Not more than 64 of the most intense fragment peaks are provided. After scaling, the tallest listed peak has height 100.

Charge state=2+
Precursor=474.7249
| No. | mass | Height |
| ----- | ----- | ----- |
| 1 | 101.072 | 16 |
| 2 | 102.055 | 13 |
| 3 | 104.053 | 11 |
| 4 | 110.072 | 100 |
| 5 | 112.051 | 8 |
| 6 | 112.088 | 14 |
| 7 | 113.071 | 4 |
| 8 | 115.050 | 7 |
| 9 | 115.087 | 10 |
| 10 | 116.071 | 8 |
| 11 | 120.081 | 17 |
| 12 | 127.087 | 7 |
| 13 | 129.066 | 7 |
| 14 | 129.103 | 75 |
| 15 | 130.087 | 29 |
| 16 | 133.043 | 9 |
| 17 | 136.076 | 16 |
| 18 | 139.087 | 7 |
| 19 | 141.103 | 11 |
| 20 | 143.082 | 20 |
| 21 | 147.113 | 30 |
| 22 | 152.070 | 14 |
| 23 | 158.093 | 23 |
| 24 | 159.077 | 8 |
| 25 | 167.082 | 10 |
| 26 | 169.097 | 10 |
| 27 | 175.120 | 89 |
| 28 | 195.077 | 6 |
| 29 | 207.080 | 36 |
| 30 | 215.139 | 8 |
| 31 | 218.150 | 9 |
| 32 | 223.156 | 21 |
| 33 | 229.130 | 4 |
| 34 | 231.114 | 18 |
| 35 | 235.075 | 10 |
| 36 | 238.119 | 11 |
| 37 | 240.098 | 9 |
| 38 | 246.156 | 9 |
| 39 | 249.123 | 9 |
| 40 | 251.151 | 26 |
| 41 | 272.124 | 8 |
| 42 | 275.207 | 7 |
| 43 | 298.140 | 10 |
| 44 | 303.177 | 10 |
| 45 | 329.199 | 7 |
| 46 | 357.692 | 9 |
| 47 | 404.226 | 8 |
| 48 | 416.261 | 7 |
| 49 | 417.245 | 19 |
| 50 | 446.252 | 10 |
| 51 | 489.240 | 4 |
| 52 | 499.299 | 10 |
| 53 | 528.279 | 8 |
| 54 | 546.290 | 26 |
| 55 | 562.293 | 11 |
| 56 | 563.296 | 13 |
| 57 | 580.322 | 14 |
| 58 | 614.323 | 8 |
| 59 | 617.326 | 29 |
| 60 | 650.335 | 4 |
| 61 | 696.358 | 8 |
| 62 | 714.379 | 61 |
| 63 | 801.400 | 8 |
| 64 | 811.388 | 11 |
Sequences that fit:
1. M[Oxidation]SPAEIER [0.99]
Modifications: oxidation on M1
Theoretical neutral mass: 947.4382 Da
Precursor error: -3.1 ppm
Intensity explained: 35%
Cleavages seen: 6 of 7
Species: Neurospora crassa
Neutral mass: 947.435 Da
Order not fixed by the main ion series: I6-E7
Fragment annotation:
* 102.055 = imm E
* 104.053 = imm M
* 112.088 = imm R-17
* 158.093 = y1-17
* 175.120 = y1
* 207.080 = a2
* 235.075 = b2
* 298.140 = internal PAE
* 357.692 = y6^2
* 417.245 = y3
* 528.279 = y4-18
* 546.290 = y4
* 617.326 = y5
* 696.358 = y6-18
* 714.379 = y6
* 801.400 = y7

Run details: Sample from Neurospora crassa. Experimental condition: strain: FGSC 2489; genotype: wild type; medium: Vogel's salts, pre-grown on 2% sucrose; treatment: D-xylose; dose: 2 mM; time: 2 minute. Protease: trypsin. Acquired on Q Exactive.